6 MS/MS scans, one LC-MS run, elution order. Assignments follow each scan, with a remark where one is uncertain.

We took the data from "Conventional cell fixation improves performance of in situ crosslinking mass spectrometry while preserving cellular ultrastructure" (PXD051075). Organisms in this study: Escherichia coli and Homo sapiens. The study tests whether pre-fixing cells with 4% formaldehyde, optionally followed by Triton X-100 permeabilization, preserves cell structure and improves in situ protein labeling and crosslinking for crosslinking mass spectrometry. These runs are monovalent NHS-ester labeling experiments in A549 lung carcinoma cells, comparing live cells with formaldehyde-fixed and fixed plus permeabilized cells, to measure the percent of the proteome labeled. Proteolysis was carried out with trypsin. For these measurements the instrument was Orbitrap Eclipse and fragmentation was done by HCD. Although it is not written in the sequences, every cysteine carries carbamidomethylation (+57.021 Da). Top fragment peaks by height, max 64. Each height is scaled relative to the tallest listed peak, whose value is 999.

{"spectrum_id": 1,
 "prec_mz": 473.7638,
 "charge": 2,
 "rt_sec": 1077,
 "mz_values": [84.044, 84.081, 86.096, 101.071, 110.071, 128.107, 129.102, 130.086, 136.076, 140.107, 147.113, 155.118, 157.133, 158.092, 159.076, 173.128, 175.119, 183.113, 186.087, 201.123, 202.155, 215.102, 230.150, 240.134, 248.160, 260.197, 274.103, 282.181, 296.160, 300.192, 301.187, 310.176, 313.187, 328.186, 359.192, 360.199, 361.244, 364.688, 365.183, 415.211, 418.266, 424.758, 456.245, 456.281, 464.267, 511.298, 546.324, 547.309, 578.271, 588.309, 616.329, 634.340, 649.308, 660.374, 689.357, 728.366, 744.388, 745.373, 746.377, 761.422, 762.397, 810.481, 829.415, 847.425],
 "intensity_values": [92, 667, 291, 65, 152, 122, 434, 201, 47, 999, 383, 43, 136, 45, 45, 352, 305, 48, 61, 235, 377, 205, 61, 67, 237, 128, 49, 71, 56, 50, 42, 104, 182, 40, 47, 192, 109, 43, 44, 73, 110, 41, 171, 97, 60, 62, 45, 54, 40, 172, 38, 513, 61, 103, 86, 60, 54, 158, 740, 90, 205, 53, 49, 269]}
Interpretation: K[+56.0262]QSEGLTK
How sure: moderate
Alternatives: [+56.0262]-KQSEGLTK (very weak)
Peak labels (first sequence): 84.044 is immonium E-H2O | 84.081 is immonium K-NH3 | 86.096 is immonium L/I | 101.071 is immonium Q | 129.102 is y1-H2O | 130.086 is y1-NH3 | 147.113 is y1 | 157.133 is a1 | 201.123 is y4-NH3++ | 230.150 is y2-H2O | 248.160 is y2 | 274.103 is internal-SEG | 296.160 is b2-NH3 | 313.187 is b2 | 361.244 is y3 | 418.266 is y4 | 547.309 is y5 | 616.329 is y6-H2O | 634.340 is y6 | 744.388 is y7-H2O | 745.373 is y7-NH3 | 762.397 is y7

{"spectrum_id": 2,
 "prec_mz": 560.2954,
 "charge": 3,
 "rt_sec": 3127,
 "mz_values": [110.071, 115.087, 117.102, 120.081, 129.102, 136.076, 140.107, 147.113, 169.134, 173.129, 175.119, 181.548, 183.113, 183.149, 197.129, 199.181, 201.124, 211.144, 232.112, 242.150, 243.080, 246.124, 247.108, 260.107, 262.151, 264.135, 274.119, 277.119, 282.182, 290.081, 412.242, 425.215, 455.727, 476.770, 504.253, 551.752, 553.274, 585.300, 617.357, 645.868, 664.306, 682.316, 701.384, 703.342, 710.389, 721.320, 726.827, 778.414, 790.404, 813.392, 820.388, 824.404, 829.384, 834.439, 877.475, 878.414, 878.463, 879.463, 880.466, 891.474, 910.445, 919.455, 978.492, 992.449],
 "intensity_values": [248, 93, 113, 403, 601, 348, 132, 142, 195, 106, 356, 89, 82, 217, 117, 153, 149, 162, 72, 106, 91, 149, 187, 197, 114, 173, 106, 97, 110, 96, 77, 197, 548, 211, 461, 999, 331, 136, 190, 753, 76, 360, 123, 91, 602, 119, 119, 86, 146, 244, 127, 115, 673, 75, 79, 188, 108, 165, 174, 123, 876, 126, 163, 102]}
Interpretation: VCEGPK[+56.0262]AVAAPRPDR
How sure: weak
Alternatives: nothing close
Peak labels: 175.119 is y1 | 232.112 is a2 | 260.107 is b2 | 476.770 is y9++ | 617.357 is y11++ | 645.868 is y12++ | 701.384 is y13-H2O++ | 710.389 is y13++ | 790.404 is y14++

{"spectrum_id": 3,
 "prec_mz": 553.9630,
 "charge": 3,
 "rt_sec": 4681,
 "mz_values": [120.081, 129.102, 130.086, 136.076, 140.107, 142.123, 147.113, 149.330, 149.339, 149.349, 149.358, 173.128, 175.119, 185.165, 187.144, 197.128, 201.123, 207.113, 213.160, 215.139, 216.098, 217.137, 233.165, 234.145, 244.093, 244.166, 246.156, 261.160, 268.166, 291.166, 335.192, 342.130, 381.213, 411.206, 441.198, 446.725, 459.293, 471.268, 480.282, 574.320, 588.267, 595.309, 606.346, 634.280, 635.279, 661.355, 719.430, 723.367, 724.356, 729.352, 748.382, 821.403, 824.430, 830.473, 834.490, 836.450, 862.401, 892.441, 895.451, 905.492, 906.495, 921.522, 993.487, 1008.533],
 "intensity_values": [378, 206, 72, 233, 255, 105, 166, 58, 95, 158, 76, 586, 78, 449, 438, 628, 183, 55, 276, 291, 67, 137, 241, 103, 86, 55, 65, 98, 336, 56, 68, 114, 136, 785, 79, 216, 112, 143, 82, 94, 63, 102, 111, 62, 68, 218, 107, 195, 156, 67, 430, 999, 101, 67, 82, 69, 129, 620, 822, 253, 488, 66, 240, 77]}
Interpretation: K[+56.0262]SGKGFYIYQEGVK
How sure: very weak
Alternatives: KSGK[+56.0262]GFYIYQEGVK (very weak)
Peak labels (first sequence): 120.081 is immonium F | 129.102 is y1-H2O | 130.086 is y1-NH3 | 136.076 is immonium Y | 147.113 is y1 | 244.166 is a2 | 723.367 is y6 | 748.382 is b13-H2O++ | 824.430 is b7 | 836.450 is y7

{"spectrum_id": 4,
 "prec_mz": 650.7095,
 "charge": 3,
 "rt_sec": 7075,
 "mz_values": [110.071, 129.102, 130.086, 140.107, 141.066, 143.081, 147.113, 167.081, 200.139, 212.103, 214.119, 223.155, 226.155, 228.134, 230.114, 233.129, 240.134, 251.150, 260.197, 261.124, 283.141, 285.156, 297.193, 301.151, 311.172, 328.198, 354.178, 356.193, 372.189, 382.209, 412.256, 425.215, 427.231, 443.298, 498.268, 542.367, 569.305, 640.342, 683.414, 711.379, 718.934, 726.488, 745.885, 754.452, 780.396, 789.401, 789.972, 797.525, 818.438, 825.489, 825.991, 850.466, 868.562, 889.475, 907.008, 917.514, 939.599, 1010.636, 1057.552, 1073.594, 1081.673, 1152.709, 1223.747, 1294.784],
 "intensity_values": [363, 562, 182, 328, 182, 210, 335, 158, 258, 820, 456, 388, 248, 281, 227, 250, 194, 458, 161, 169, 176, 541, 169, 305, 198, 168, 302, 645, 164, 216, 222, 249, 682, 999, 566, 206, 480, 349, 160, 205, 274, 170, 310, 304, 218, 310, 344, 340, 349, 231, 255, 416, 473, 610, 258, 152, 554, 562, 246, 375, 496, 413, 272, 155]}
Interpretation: AAVEAAAEPVTVVAAVGPKAK isolated at M+1
How sure: strong
Alternatives: nothing close
Formula: C87H149N23O27 | Explained intensity: 21% | Bond coverage: 8 of 20
Peak labels: 129.102 is y1-H2O | 130.086 is y1-NH3 | 143.081 is b2 | 147.113 is y1 | 200.139 is y2-H2O | 412.256 is y9-NH3++ | 443.298 is y4 | 683.414 is y14++ | 718.934 is y15++ | 754.452 is y16++ | 789.972 is y17++ | 939.599 is y10

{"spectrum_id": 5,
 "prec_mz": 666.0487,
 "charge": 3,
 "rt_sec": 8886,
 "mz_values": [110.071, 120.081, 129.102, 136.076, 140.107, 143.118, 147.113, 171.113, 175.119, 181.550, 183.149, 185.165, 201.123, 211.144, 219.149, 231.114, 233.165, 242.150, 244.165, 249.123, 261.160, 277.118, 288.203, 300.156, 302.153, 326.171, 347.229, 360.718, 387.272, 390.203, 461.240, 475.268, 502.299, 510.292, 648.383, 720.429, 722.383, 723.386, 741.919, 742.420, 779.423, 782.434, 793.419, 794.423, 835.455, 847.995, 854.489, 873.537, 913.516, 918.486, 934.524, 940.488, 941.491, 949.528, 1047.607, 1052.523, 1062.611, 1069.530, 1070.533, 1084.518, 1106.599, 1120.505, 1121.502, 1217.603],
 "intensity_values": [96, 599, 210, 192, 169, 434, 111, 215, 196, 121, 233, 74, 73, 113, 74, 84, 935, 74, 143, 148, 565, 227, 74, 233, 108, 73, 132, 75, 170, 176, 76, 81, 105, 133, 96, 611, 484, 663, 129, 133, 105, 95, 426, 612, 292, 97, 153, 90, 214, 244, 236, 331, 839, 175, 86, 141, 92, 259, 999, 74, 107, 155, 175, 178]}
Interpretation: GLMLVHNK[+56.0262]LVDPLYSIK
How sure: strong
Alternatives: nothing close
Formula: C93H154N22O24S | Explained intensity: 27% | Bond coverage: 10 of 16
Peak labels: 110.071 is immonium H | 129.102 is y1-H2O | 136.076 is immonium Y | 143.118 is a2 | 147.113 is y1 | 171.113 is b2 | 302.153 is b3 | 326.171 is internal-DPL | 347.229 is y3 | 360.718 is y6++ | 461.240 is internal-PLYS | 475.268 is b8++ | 510.292 is y4 | 720.429 is y6 | 741.919 is y12++ | 742.420 is y12++ isotope | 835.455 is y7 | 847.995 is y14++ | 913.516 is y15++ | 934.524 is y8 | 949.528 is b8 | 1047.607 is y9 | 1062.611 is b9

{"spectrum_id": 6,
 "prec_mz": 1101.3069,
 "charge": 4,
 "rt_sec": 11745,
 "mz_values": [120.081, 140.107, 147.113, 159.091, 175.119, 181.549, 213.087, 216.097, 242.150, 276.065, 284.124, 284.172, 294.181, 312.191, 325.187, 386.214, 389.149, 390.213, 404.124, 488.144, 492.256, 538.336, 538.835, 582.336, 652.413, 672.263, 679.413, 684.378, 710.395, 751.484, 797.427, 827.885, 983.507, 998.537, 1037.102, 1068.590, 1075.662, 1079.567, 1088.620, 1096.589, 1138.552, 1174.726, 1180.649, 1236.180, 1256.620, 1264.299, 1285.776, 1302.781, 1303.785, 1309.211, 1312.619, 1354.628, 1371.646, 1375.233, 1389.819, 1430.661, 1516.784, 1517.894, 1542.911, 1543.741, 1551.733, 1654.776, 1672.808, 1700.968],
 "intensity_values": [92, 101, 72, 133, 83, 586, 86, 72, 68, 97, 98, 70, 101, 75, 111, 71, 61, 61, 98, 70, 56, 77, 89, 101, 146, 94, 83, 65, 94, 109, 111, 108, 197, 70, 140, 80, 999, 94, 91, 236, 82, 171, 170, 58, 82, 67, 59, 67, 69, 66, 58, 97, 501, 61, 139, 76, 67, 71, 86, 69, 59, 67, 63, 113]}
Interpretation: QTRPVQSWLCDPDAMEQGETPLTMLQSQVPNIVK[+56.0262]ALHK
How sure: strong
Alternatives: nothing close
Formula: C191H309N53O60S3 | Explained intensity: 75% | Bond coverage: 21 of 37
Peak labels: 147.113 is y1 | 159.091 is immonium W | 213.087 is b2-NH3 | 216.097 is internal-QS | 242.150 is internal-LQ | 276.065 is internal-CD | 284.124 is internal-PDA | 284.172 is y2 | 294.181 is internal-TPL-H2O | 312.191 is internal-TPL | 325.187 is internal-PVQ | 386.214 is b3 | 389.149 is internal-LCD | 390.213 is b7-H2O++ | 488.144 is internal-CDPD | 492.256 is b8++ | 538.336 is y9++ | 538.835 is y9++ isotope | 582.336 is b5 | 652.413 is y5 | 672.263 is internal-PDAMEQ | 679.413 is internal-PNIVK[+56.0262]A | 684.378 is internal-PLTMLQ | 710.395 is b6 | 751.484 is y6 | 797.427 is b7 | 827.885 is b14++ | 983.507 is b8 | 1037.102 is y18++ | 1068.590 is a9 | 1075.662 is y9 | 1079.567 is b9-NH3 | 1096.589 is b9 | 1174.726 is y10 | 1180.649 is y21++ | 1236.180 is y22-NH3++ | 1256.620 is b10 | 1285.776 is y11-NH3 | 1302.781 is y11 | 1303.785 is y11 isotope | 1309.211 is y23++ | 1354.628 is b11-NH3 | 1371.646 is b11 | 1389.819 is y12 | 1517.894 is y13 | 1654.776 is b14